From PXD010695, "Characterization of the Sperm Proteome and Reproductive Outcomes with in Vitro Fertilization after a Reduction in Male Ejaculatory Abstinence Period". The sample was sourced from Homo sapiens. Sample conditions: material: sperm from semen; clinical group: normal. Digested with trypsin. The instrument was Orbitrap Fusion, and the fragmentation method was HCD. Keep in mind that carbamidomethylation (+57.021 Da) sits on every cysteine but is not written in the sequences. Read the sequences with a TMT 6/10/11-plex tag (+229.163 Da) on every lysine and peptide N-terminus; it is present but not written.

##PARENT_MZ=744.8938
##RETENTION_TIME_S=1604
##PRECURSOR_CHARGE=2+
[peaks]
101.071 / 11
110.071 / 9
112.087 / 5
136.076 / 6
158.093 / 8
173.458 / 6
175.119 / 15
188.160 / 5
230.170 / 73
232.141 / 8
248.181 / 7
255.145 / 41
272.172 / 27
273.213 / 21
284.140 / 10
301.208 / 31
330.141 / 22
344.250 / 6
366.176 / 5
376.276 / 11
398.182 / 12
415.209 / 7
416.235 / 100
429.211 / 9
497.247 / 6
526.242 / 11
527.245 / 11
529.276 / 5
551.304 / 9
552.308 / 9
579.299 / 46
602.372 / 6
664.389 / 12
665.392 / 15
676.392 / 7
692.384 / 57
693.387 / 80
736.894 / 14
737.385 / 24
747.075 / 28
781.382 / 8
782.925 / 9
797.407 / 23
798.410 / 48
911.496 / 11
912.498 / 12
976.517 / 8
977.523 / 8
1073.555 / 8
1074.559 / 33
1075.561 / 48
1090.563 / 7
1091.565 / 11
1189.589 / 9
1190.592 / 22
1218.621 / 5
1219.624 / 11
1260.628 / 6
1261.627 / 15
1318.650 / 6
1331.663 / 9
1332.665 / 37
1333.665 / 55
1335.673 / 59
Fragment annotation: {"b2": 416.24, "tag ion": 230.17, "b4": 692.38, "b3": 579.30, "y2-17": 255.15, "b1": 301.21, "y2": 272.17, "y6": 797.41, "a1": 273.21, "y1": 175.12, "a4": 664.39, "int PWN": 398.18, "int PWNQ": 526.24, "Q immonium": 101.07, "a3": 551.30, "y8": 1073.56, "y1-17": 158.09, "Y immonium": 136.08, "y4-17": 497.25, "R-17 immonium": 112.09}
Candidate: ADYLPWNQPR, 99%
Protein: Stabilizer of axonemal microtubules 1 (SAXO1, Q8IYX7)
Position in protein: 141-150
Residues whose order the peaks leave open: P5-Q8